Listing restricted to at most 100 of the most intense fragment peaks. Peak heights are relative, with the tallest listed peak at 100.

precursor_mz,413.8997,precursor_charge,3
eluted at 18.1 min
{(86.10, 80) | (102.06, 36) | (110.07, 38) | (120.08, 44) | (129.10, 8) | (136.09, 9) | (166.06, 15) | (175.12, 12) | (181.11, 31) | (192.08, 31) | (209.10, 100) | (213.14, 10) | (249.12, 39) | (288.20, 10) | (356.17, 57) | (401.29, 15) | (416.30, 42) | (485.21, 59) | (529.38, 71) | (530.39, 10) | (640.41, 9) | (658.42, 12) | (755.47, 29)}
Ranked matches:
  AHFEPELIRK - 99%
Monoisotopic mass: 1238.6772 Da | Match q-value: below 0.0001 | Order not fixed by the main ion series: A1-H2, I8-K10
Explained peaks: 86.10 -> L/I immonium, 102.06 -> E immonium, 110.07 -> H immonium, 120.08 -> F immonium, 129.10 -> y1-H2O, 181.11 -> a2, 209.10 -> b2, 356.17 -> b3, 416.30 -> y3, 485.21 -> b4, 529.38 -> y4, 640.41 -> y5-H2O, 658.42 -> y5, 755.47 -> y6

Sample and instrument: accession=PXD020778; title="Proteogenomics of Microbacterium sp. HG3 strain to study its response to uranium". Species: Microbacterium sp. Protease used: trypsin. Mass spectrometer: Q Exactive HF.